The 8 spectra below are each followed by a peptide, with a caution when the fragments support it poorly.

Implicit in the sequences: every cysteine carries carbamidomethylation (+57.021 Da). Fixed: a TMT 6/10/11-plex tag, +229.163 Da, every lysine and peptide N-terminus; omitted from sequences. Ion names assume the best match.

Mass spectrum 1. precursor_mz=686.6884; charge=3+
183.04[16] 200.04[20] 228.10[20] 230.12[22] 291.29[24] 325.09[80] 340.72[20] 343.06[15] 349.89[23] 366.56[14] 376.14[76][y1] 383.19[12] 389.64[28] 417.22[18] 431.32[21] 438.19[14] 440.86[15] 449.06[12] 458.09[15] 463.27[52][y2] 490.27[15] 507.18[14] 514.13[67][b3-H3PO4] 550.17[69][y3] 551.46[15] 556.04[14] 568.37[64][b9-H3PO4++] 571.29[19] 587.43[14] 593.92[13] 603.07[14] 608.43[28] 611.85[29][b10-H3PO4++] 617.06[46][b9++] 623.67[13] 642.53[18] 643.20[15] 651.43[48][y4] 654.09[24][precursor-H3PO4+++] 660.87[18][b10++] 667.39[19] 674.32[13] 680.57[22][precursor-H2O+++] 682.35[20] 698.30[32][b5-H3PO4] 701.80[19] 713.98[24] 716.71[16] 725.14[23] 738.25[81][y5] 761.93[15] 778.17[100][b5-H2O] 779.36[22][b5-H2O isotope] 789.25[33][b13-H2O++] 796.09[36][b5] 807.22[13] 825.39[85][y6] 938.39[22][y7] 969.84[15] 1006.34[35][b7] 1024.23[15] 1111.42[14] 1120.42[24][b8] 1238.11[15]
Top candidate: SNT(ph)PSPLNLSSTSSK
Conf.: probable, 85%
Alternative assignments: S(ph)NTPSPLNLSSTSSK [outside chance, 10%]
Too few site-determining ions to place the modification firmly.
Precursor mass error: -0.7 ppm | Order not fixed by the main ion series: S1-S5, P6-L7

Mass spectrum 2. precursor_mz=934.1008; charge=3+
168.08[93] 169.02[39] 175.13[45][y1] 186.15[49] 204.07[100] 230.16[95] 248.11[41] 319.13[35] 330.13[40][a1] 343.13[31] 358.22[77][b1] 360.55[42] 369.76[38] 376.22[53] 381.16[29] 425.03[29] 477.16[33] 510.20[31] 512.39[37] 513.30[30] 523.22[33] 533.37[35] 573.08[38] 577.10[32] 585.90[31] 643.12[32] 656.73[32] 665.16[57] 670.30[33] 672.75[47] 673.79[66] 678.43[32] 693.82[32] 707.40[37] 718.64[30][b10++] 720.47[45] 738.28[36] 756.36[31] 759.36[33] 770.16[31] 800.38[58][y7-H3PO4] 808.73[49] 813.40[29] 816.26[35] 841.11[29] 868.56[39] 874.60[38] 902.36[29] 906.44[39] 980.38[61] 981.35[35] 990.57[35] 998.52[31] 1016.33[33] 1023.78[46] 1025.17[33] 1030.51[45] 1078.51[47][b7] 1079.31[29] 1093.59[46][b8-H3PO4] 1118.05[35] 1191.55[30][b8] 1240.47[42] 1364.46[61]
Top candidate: QPS(ph)LTLELFPNHTDNLNS(ph)SQR
Conf.: uncertain, 45%
Alternative assignments: QPSLT(ph)LELFPNHTDNLNS(ph)SQR [outside chance, 20%]; QPS(ph)LTLELFPNHTDNLNSS(ph)QR [outside chance, 20%]; QPSLT(ph)LELFPNHTDNLNSS(ph)QR [outside chance, 10%]
Too few site-determining ions to place the modification firmly.

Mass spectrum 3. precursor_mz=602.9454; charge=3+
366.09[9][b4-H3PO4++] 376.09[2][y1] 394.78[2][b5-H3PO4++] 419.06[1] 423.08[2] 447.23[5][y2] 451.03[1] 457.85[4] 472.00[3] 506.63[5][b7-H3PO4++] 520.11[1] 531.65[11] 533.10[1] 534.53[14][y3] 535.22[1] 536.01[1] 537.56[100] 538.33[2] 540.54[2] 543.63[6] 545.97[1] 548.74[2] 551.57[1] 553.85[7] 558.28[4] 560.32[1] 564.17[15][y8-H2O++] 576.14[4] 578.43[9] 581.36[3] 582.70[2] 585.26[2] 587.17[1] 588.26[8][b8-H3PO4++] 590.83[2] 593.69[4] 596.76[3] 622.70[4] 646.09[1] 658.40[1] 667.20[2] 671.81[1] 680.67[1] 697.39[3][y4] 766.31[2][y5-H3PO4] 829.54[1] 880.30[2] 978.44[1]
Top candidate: REFS(ph)GGS(ph)YSAK
Conf.: secure, 99%
Precursor mass error: -0.7 ppm | Order not fixed by the main ion series: R1-S7

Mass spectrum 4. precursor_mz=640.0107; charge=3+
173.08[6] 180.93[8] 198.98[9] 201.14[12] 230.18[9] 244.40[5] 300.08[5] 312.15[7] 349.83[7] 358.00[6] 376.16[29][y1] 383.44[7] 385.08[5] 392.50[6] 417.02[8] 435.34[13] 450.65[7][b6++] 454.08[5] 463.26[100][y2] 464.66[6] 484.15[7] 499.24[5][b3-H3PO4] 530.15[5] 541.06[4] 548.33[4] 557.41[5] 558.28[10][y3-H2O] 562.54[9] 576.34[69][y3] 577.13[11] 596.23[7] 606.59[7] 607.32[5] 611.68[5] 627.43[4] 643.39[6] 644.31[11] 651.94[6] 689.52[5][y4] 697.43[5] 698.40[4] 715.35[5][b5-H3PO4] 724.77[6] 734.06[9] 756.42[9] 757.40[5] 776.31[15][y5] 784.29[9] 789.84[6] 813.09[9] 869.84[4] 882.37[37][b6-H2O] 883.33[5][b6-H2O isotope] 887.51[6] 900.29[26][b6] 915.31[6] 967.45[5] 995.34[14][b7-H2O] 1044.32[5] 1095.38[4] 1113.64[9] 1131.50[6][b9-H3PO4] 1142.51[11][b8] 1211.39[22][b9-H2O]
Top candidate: LS(ph)STDSLESLLSK
Conf.: uncertain, 50%
Alternative assignments: LSS(ph)TDSLESLLSK [uncertain, 40%]; LSST(ph)DSLESLLSK [outside chance, 10%]
Too few site-determining ions to place the modification firmly.

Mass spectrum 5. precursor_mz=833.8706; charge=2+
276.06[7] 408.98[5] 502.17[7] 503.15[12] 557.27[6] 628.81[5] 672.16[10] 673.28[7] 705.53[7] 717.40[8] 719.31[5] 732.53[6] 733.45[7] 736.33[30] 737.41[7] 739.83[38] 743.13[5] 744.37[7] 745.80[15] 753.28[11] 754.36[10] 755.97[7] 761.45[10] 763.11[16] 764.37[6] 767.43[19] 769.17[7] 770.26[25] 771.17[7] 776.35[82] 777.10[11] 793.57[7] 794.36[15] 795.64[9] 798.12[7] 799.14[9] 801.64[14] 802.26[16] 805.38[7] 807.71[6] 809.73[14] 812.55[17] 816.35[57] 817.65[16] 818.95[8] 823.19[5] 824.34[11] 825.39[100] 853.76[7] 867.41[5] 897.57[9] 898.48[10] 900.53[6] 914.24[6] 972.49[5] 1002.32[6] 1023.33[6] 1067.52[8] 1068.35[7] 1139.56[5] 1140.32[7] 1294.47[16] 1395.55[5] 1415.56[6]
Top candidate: unknown

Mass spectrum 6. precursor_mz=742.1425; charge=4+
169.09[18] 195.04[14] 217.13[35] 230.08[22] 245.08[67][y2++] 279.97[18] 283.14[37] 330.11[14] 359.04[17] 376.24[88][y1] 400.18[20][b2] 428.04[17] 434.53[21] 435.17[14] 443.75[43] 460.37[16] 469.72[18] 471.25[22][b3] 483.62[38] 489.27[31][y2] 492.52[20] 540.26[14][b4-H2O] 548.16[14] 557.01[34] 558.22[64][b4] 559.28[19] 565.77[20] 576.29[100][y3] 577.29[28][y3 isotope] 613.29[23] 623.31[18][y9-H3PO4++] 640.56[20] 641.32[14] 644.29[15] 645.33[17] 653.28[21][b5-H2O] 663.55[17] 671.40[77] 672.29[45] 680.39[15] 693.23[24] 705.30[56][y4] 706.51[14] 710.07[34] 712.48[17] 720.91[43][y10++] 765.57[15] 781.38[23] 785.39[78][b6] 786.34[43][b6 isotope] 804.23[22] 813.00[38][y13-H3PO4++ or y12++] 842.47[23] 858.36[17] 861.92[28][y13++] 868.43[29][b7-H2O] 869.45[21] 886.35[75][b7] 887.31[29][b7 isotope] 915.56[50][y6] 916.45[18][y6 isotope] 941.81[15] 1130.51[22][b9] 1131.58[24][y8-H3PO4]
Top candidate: AVASLNTPFIPANPNM(ox)S(ph)PLESIK
Conf.: secure, 99%
Precursor mass error: -1.0 ppm | Order not fixed by the main ion series: A1-V2, L5-N6, P8-F9, P11-N13, P14-S17, P18-L19

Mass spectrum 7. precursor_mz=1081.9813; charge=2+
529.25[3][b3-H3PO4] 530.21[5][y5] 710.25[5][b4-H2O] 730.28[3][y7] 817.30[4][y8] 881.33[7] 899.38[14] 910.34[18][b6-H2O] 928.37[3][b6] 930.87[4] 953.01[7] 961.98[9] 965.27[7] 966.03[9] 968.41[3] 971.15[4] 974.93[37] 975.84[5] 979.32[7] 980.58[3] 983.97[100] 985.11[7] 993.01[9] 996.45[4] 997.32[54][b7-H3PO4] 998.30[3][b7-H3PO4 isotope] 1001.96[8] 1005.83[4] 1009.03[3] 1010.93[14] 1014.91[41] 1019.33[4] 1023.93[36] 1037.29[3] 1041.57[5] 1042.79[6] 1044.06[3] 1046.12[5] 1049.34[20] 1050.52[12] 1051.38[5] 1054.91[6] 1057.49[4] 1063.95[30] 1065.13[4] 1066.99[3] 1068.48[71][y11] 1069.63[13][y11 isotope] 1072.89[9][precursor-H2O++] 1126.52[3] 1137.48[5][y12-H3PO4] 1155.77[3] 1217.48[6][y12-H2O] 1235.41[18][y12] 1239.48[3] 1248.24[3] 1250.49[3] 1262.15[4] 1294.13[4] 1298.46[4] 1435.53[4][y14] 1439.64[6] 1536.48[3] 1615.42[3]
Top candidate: TS(ph)ETSIS(ph)PPGSSIGSPNR
Conf.: favoured, 70%
Alternative assignments: T(ph)SETSIS(ph)PPGSSIGSPNR [outside chance, 15%]; TSET(ph)SIS(ph)PPGSSIGSPNR [outside chance, 5%]
Too few site-determining ions to place the modification firmly.

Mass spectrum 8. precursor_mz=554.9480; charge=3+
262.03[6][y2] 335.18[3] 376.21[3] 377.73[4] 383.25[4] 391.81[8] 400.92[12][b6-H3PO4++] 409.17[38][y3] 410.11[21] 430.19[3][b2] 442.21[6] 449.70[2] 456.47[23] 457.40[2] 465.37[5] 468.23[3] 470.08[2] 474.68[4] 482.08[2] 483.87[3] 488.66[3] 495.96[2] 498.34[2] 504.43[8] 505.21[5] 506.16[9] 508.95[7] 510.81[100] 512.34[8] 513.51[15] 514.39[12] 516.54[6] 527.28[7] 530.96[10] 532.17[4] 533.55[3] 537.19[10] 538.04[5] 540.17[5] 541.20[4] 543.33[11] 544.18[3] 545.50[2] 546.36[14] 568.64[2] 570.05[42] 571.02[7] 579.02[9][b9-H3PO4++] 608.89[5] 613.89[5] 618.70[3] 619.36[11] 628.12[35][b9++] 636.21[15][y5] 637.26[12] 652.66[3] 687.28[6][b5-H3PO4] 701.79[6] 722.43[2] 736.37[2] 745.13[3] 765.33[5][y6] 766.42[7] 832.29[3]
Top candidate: SLTSS(ph)LENIFSR
Conf.: favoured, 65%
Alternative assignments: SLTS(ph)SLENIFSR [outside chance, 25%]; SLT(ph)SSLENIFSR [outside chance, 5%]
Too few site-determining ions to place the modification firmly.

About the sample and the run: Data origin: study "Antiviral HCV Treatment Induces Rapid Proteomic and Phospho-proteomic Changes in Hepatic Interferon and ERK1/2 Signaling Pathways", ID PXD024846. The sample analysed here came from Homo sapiens. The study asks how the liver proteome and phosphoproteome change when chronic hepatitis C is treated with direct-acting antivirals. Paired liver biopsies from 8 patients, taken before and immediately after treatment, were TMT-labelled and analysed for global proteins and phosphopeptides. Data were collected on Orbitrap Fusion. Expect fragment mass errors of up to 0.5 m/z.